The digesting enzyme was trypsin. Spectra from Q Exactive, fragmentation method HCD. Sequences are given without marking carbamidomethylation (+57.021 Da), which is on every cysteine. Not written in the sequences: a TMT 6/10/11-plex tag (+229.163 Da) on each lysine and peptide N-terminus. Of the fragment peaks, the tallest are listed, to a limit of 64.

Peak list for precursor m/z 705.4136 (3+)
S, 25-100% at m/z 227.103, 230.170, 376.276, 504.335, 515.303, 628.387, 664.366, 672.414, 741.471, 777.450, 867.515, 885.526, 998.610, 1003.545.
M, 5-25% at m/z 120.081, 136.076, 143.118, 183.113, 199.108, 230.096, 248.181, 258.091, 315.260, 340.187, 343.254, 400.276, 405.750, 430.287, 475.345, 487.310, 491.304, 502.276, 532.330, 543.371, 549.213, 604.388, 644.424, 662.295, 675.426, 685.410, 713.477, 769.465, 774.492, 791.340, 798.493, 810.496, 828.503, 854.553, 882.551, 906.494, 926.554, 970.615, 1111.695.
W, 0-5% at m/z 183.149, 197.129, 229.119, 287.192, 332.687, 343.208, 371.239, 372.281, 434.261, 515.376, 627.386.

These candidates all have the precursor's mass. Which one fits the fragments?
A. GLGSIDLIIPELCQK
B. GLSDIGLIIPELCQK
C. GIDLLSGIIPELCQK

Answer: C, GIDLLSGIIPELCQK. Matching b and y ions: 13 for A, 14 for B and 17 for C.

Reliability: 0.99
Ion assignments: 199.108 = int. PE-CO, 227.103 = int. PE, 229.119 = int. ID, 230.170 = tag ion, 287.192 = b(1), 332.687 = y(3)++, 340.187 = int. IPE, 372.281 = a(2), 376.276 = y(1), 400.276 = b(2), 487.310 = a(3), 502.276 = y(6)++, 504.335 = y(2), 515.303 = b(3), 628.387 = b(4), 664.366 = y(3), 713.477 = a(5), 741.471 = b(5), 777.450 = y(4), 810.496 = b(6)-H2O, 828.503 = b(6), 867.515 = b(7)-H2O, 885.526 = b(7), 906.494 = y(5), 970.615 = a(8), 998.610 = b(8), 1003.545 = y(6), 1111.695 = b(9)